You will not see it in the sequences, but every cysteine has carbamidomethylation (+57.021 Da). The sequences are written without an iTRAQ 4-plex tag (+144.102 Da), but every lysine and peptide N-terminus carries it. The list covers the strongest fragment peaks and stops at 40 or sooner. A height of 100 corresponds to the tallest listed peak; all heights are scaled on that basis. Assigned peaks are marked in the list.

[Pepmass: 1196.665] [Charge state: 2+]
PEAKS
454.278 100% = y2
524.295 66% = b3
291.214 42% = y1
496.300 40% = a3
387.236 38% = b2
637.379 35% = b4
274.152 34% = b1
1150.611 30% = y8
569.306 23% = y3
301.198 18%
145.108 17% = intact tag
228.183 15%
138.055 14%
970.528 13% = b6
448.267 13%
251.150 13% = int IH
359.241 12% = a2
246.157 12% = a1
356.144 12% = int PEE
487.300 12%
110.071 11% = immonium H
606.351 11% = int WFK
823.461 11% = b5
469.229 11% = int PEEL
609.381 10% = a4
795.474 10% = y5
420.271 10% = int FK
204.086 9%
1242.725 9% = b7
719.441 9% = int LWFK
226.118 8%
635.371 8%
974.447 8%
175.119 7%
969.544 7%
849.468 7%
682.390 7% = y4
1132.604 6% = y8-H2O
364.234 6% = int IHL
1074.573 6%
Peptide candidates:
#1 EIHLWFKPEELIDYK	99%
Chemical formula: C107[13C]9H174N23[15N]3O28
Monoisotopic mass: 2391.3204 Da
Matched intensity: 82%
Bonds covered: 12 of 14
Stretches of unproven order: P8-E10

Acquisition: The material is from Mus musculus. Sample conditions: material: sperm; itraq mix: Cmtm4 knockout and wild type. The enzyme used for digestion was trypsin. Recorded on Q Exactive.